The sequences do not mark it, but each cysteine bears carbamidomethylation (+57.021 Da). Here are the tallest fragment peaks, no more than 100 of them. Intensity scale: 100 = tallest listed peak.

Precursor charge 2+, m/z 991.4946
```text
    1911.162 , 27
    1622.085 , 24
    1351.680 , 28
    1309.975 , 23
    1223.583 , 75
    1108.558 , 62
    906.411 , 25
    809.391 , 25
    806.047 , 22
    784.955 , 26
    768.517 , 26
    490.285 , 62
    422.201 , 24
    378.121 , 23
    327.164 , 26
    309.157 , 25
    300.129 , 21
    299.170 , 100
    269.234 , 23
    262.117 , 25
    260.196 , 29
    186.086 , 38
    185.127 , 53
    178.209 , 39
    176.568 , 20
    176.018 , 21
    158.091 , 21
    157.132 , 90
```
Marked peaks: 260.196 is y2 | 490.285 is y4 | 1108.558 is y10 | 1223.583 is y11 | 1351.680 is y12 | 185.127 is b2 | 299.170 is b3 | 906.411 is y8-NH3 | 157.132 is a2 | 158.091 is int. NA-CO | 186.086 is int. NA | 262.117 is int. NF | 300.129 is int. NAN
Best candidate: AINANFKDGKNGFDTEIK
Match confidence: high
Precursor mass error: -8.0 ppm; Source protein: Enoyl-CoA hydratase/isomerase (Fjoh_0936, A5FLF7); Residues: 214-231; Taxon: Flavobacterium johnsoniae; Neutral mass: 1980.975 Da

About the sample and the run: Species of origin: Flavobacterium johnsoniae UW101. Sample conditions: strain: UW101; material: soluble fraction; extract: SDS-PAGE gel bands, trypsin digest. The peptides result from digestion with trypsin. Instrument of acquisition: Orbitrap Fusion Lumos.